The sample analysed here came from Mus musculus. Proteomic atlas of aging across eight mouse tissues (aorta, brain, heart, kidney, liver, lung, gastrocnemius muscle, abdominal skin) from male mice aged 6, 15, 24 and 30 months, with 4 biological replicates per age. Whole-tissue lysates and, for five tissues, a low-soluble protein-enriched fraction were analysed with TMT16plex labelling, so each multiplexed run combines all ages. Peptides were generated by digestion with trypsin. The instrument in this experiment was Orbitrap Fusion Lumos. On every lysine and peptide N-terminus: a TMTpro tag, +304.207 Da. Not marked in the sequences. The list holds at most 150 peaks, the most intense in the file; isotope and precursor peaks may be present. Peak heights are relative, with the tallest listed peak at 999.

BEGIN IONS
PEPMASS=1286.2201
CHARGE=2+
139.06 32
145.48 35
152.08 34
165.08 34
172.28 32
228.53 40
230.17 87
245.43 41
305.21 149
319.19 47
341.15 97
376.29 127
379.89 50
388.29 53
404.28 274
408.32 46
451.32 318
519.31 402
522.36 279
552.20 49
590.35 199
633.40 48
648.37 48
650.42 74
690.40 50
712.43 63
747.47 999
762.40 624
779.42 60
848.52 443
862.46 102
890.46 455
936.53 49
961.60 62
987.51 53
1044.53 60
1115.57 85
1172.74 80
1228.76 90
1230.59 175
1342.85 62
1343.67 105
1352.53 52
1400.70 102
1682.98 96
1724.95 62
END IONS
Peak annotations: y1 +K (451.32) | y2 +A (522.36) | y3 +Q (650.42) | y4 +P (747.47) | y5 +T (848.52) | y6 +I (961.60) | y9 +GPL (1228.76) | b1 +V (404.28) | b2 +N[+0.9840] (519.31) | b3 +A (590.35) | b5 +GD (762.40) | b6 +Q (890.46) | b7 +P (987.51) | b8 +G (1044.53) | b9 +A (1115.57) | b10 +D (1230.59) | b11 +L (1343.67) | b12 +G (1400.70) | y3-17 (633.40) | a1 (376.29) | a6 (862.46) | internal DQP (341.15) | tag ion (305.21)
Ranking:
  VN[+0.9840]AGDQPGADLGPLITPQAK: very high, 99%
Calculated monoisotopic mass: 2570.4201 Da | Organism: Mus musculus | Residues the ladder does not order: G4-D5, P13-L14